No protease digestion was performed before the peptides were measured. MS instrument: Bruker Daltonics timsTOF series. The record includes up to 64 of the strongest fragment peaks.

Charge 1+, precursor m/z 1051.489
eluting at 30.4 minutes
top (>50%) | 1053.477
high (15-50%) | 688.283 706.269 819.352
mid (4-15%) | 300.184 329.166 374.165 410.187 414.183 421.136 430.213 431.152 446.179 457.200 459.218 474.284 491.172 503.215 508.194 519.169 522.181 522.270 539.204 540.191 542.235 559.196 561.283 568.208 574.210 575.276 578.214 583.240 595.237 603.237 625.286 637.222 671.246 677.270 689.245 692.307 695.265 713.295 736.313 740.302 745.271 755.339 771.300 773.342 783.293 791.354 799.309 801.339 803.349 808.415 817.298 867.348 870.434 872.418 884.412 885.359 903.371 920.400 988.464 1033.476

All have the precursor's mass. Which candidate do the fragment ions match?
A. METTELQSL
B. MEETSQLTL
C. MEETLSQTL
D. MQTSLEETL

B; MEETSQLTL. Counting the matched b and y ions gives 1 for A, 6 for B, 3 for C and 3 for D.

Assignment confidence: 99%
What each peak is: 474.284 is y4, 491.172 is b4, 578.214 is b5, 689.245 is b6-NH3, 706.269 is b6, 791.354 is a7, 801.339 is b7-H2O, 819.352 is b7, 903.371 is b8-NH3, 920.400 is b8, 1033.476 is precursor-H2O